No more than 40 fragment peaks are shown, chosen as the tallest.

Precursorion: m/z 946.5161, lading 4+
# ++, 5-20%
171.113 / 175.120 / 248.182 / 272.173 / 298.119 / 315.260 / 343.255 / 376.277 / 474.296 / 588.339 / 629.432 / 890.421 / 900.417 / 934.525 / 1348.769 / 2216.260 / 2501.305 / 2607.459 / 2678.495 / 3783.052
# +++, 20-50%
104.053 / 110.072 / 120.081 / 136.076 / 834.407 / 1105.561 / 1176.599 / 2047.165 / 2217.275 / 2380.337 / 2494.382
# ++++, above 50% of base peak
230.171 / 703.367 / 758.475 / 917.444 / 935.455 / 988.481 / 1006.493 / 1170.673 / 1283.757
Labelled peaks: 175.120 [y1], 272.173 [y2], 629.432 [y3], 758.475 [y4], 1170.673 [y8], 1283.757 [y9], 2047.165 [y13], 2217.275 [y15], 2380.337 [y16], 2494.382 [y17], 2607.459 [y18], 2678.495 [y19], 343.255 [b1], 474.296 [b2], 588.339 [b3], 703.367 [b4], 834.407 [b5], 935.455 [b6], 1006.493 [b7], 1105.561 [b8], 1176.599 [b9], 917.444 [b6-H2O], 988.481 [b7-H2O], 315.260 [a1], 3783.052 [parent], 171.113 [AV internal], 104.053 [imm M], 136.076 [imm Y], 230.171 [cleaved tag]
Call: [TMT6plex]-LMNDMTAVALNYGIYK[TMT6plex]QDLPSLDEK[TMT6plex]PR, 0.99
Modifications: a TMT 6/10/11-plex tag on the N-terminus, a TMT 6/10/11-plex tag on K16 and a TMT 6/10/11-plex tag on K25
Chemical formula: C160[13C]12H279N38[15N]3O49S2
Precursor error: -0.1 ppm
Protein: Heat shock protein 105 kDa (HSPH1, Q92598)
Position in protein: 170-196
Measured neutral mass: 3782.035 Da

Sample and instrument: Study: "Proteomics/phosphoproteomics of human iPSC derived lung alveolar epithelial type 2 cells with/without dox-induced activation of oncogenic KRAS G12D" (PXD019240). The material is from Homo sapiens. Experimental condition: strain: iPSC line with NKX2-1 GFP and SFTPC tdTomato reporters; material: iPSC-derived alveolar epithelial type 2 cells; genotype: doxycycline-inducible KRAS G12D in AAVS1; extract: whole proteome; tmt mix: doxycycline vs vehicle. The protein sample was treated with trypsin for digestion. Instrument used: Q Exactive HF-X. Fragment peaks have been charge-reduced to 1+ wherever their charge could be determined.